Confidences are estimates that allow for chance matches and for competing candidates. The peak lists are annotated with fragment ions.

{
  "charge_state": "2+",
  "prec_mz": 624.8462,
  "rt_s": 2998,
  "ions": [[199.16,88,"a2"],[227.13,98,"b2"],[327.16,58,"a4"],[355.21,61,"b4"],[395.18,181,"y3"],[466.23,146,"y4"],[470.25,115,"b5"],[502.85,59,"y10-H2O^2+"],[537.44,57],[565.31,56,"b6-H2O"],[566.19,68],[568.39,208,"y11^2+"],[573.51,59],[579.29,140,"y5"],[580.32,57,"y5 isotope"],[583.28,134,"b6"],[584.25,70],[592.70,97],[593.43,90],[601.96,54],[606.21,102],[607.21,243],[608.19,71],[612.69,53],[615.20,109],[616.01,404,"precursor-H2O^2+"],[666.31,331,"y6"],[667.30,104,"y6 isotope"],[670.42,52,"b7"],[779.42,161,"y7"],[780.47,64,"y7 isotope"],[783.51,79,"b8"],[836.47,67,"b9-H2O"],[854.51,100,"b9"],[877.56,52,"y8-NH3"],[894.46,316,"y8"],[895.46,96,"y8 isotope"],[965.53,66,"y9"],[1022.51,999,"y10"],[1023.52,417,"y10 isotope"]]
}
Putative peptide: LLGADLSLATM[+15.9949]K, 0.99
Modifications: oxidation on M11; Mass error: -1.3 ppm; Backbone bonds with an ion: 9 of 11; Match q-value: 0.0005; Neutral mass: 1247.678 Da; Residues the ladder does not order: T10-K12

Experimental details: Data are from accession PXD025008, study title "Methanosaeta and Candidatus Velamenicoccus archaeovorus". The sample: run type: fraction series; organism: Methanosaeta and Candidatus Velamenicoccus archaeovorus (enrichment culture); material: cells; medium: methanogenic medium with limonene as carbon source; fraction: gel slice 02. Digested with trypsin. Instrument: LTQ Orbitrap Velos (fragmentation by CID). Fragment masses are of low resolution, good to about 0.5 m/z.